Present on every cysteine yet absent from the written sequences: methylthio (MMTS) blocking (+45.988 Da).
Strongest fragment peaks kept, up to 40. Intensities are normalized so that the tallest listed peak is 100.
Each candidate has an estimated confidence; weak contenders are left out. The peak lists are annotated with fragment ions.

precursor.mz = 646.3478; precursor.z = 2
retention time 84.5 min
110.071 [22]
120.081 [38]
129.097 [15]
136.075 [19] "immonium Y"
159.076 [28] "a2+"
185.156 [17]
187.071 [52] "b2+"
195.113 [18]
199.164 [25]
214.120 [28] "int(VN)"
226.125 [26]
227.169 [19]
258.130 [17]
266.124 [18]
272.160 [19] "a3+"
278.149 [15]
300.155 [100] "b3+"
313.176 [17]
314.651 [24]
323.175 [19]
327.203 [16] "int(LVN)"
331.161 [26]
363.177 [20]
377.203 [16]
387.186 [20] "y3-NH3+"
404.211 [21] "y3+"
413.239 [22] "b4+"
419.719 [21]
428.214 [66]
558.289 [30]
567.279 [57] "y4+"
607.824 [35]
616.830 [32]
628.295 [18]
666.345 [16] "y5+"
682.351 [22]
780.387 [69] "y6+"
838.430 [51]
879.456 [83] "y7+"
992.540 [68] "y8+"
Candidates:
- DAILVNVYQEK 99%
PTMs: none | Molecular formula: C58H94N14O19 | Explained intensity: 50% | Backbone bonds with an ion: 7 of 10 | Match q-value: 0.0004 | From protein: Putative peptidyl-prolyl cis-trans isomerase Cbf2 (cbf2, Q0PAS1) | Protein positions: 95-105 | Taxon: Campylobacter jejuni | Observed mass: 1290.681 Da

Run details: The sample was obtained from Campylobacter jejuni subsp. jejuni 81116. The study characterises the oxidative Dsb disulfide-bond system of Campylobacter jejuni, combining structural and biochemical work on two monomeric DsbA proteins. Comparative proteomics of periplasmic extracts compared wild-type cells with a double mutant lacking DsbA1 and C8J_1298, with three biological replicates each, to identify Dsb substrates. Experimental condition: strain: 81116; genome: CP000814; material: cells; extract: periplasmic proteins (osmotic shock, TCA precipitation); medium: BHI with 5% fetal bovine serum; time: 16-18 h; setting: microaerobic, 37 °C. Digestion of the proteins employed trypsin. Spectra from Q Exactive.